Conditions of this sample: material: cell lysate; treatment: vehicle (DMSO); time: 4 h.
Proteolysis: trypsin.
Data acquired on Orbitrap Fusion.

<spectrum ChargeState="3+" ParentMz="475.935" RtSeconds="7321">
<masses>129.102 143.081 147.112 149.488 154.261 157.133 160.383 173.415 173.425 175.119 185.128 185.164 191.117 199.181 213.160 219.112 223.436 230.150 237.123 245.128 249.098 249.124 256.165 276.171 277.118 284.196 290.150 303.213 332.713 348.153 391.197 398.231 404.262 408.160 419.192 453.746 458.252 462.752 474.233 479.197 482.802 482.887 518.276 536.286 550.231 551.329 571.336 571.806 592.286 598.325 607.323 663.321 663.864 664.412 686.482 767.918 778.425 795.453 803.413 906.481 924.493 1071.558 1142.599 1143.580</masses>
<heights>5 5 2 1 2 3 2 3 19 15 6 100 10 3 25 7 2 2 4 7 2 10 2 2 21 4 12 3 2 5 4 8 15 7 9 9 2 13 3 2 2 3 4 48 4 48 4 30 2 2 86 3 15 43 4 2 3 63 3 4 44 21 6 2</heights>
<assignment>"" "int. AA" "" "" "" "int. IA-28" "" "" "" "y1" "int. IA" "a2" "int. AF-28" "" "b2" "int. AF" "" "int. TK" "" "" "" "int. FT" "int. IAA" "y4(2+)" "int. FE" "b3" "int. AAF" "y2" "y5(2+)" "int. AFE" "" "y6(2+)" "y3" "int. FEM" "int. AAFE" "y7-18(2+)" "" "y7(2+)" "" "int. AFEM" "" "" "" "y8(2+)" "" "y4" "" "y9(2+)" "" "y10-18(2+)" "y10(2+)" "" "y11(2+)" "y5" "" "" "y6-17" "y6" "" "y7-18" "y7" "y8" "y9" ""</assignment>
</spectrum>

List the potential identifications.
VIAAFEMLFTKR
Certainty: confident, 99%

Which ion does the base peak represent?
It is a2 at m/z 185.164: the first 2 residues (VI), charge 1+, minus CO.

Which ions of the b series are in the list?
b2 and b3.

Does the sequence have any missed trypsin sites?
Yes, 1; the enzyme did not cut after K11.